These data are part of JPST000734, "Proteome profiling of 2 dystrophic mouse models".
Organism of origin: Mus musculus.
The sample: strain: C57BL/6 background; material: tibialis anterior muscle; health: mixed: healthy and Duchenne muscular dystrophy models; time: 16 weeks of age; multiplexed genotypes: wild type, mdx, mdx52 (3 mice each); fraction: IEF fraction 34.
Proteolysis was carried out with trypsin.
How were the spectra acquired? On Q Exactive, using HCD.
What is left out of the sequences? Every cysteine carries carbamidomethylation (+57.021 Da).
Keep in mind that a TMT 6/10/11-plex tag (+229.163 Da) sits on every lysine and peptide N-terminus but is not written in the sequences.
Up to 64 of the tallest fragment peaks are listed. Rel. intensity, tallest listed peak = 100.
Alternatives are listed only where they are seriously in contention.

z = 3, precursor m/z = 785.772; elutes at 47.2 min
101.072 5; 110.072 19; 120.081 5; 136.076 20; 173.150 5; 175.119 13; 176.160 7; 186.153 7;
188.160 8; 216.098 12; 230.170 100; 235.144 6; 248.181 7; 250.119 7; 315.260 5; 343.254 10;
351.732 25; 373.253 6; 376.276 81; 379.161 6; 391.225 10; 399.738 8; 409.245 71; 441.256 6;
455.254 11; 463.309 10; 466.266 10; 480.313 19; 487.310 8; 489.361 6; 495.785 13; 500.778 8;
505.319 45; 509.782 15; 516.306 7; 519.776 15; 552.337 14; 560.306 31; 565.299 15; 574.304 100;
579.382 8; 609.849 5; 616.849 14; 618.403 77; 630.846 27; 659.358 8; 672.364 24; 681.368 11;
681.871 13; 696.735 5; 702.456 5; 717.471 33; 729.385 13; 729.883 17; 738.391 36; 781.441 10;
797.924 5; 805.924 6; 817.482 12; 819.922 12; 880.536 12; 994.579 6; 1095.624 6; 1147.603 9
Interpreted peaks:
ion	m/z
y1	376.276
y2	505.319
y3	618.403
y4	717.471
y5	880.536
y6	994.579
y7	1095.624
b2	702.456
b2(2+)	351.732
b3	817.482
b3(2+)	409.245
b5(2+)	466.266
b6(2+)	509.782
b7	1147.603
b7(2+)	574.304
b8(2+)	630.846
b9(2+)	681.368
b10(2+)	738.391
b11(2+)	819.922
y2-18	487.310
b6-18(2+)	500.778
b7-18(2+)	565.299
b9-18(2+)	672.364
b10-18(2+)	729.385
b10-17(2+)	729.883
internal TN	216.098
internal TNY	379.161
imm. Y	136.076
intact tag	230.170
b9(2+) isotope	681.871
Sequences that fit: {"KDDGGSEITNYVLEK": "near certain, 99%"}
PTMs: only the fixed ones
Formula: C95[13C]12H174N21[15N]3O34
Calculated monoisotopic mass: 2354.2938 Da
Matched intensity: 72%
Backbone bonds with an ion: 12 of 14
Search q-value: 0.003
Termini: one end was not made by the enzyme